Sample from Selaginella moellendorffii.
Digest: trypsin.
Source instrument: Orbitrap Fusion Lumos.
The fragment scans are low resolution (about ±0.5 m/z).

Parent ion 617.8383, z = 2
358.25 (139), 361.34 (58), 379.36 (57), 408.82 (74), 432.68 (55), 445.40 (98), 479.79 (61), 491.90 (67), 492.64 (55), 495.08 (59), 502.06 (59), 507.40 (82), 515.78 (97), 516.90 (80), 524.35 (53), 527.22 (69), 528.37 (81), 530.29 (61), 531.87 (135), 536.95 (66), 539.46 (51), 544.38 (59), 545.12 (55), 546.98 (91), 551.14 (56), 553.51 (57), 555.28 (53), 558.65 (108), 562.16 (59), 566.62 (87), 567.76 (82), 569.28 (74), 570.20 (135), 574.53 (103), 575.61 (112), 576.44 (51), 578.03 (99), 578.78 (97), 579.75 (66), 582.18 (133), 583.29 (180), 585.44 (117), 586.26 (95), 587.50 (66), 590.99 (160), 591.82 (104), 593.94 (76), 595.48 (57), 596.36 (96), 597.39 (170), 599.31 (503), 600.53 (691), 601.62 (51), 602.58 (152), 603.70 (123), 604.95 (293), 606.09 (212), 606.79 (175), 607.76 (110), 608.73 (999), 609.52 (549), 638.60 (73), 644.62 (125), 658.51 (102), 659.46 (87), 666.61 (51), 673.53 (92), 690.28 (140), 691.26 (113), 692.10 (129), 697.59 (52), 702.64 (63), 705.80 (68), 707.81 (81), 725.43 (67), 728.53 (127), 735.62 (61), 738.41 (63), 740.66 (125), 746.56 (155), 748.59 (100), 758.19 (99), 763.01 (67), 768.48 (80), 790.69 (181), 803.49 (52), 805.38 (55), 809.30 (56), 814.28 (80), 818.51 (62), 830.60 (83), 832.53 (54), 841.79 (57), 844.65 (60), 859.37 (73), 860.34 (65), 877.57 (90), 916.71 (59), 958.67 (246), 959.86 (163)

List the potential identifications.
* YLTEAIVSNPK	highly likely, 95%

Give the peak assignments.
m/z 358.25: y3
m/z 445.40: y4
m/z 544.38: y5
m/z 728.53: y7
m/z 958.67: y9
m/z 507.40: b4
m/z 790.69: b7
m/z 877.57: b8
m/z 673.53: b6-H2O
m/z 608.73: prec-H2O^2
m/z 959.86: y9 13C

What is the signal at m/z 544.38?
The identity of the m/z 544.38 peak is y5: the last 5 residues (VSNPK), charge 1+.

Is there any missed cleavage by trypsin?
No.

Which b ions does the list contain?
b4, b7 and b8.

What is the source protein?
STI1 domain-containing protein (SELMODRAFT_99680, D8RQX3), residues 139 to 149.